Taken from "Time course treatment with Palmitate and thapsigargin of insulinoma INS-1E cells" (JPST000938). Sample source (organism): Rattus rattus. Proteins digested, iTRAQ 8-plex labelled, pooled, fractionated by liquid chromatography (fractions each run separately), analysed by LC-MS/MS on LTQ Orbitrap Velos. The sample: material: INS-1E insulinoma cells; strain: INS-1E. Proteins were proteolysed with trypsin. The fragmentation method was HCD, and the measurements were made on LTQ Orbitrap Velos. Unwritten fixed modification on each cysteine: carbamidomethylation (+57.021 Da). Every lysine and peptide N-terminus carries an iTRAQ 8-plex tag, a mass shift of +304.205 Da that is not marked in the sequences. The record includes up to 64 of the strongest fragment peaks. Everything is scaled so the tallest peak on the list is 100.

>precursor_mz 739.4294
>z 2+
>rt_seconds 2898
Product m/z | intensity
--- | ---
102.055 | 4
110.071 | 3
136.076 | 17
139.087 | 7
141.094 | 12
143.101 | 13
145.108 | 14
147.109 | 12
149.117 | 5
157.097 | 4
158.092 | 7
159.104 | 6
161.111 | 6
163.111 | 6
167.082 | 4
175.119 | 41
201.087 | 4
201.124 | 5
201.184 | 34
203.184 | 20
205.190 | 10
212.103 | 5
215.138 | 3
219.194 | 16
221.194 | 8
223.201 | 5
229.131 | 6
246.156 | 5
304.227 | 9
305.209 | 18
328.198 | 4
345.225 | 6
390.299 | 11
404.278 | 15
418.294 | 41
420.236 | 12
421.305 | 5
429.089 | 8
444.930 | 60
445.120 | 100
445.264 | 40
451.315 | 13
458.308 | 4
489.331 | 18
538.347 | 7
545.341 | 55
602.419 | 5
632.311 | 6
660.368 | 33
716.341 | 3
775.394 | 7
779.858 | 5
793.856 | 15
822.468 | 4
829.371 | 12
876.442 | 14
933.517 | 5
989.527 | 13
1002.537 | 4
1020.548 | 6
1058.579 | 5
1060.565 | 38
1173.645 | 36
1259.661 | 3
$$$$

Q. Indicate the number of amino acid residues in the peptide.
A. Residue count: 11.

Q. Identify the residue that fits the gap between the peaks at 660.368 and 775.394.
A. The gap is 115.026, which matches aspartate (D), residue mass 115.027.

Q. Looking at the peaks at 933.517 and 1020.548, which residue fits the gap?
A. The residue matching the gap of 87.031 is serine (S), residue mass 87.032.

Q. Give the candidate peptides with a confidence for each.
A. IALTDN(+0.98)SLVAR [0.99]

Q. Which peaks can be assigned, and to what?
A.
ion	m/z
y5	545.341
b1	418.294
y1	175.119
y10	1060.565
y6	660.368
b2	489.331
intact tag	305.209
y8	876.442
y9	989.527
a1	390.299
y7	775.394
y1-NH3	158.092
y2-NH3	229.131
y3	345.225
b7	1020.548
y2	246.156
b3	602.419
b6	933.517
y4	458.308
b7-H2O	1002.537
y3-NH3	328.198

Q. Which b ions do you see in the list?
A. b1, b2, b3, b6 and b7.